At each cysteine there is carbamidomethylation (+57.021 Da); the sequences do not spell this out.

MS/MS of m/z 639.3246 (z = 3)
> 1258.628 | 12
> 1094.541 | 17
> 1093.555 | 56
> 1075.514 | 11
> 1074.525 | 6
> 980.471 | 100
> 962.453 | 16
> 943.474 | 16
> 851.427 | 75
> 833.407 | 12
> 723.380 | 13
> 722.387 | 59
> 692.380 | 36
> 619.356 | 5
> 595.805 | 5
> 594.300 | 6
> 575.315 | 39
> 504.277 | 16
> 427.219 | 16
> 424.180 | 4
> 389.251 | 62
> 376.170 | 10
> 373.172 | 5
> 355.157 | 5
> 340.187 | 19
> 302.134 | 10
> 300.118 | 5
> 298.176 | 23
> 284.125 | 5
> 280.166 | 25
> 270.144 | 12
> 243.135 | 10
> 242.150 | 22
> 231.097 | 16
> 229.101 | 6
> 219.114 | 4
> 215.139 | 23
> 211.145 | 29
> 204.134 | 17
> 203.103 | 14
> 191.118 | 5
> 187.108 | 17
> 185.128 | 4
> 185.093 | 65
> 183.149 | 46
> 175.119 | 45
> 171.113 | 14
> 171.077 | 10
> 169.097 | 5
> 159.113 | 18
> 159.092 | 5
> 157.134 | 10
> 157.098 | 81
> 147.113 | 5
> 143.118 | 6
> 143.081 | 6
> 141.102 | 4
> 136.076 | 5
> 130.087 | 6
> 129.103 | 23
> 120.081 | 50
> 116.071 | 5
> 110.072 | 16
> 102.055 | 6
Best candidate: VSTEAAVALMGGHPMFLGK
Posterior probability: 90%
Other candidates: none in contention
PTMs: none
Formula: C85H138N22O24S2
Monoisotopic mass: 1914.9696 Da
Precursor mass error: -9.2 ppm
Matched intensity: 18%
Cleavages seen: 7 of 18
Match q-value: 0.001
Protein's organism: Neurospora crassa
Stretches of unproven order: V1-S2, T3-L9, G11-H13, P14-F16
Explained peaks:
- immonium E, 102.06
- immonium H, 110.07
- immonium F, 120.08
- y1-18, 129.10
- y1-17, 130.09
- y1, 147.11
- y3(2+), 159.11
- b2-18, 169.10
- b2, 187.11
- y2, 204.13
- b3-18, 270.14
- y6, 692.38
- y9, 943.47
- y10, 1074.53

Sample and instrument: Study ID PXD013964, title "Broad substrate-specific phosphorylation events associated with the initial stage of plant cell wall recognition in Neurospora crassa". Organism of origin: Neurospora crassa. Recorded for this sample: strain: FGSC 2489; genotype: wild type; medium: Vogel's salts, pre-grown on 2% sucrose; treatment: D-galacturonic acid + L-rhamnose; dose: 1 mM each; time: 2 minute. Digested with trypsin. Instrument used: Q Exactive.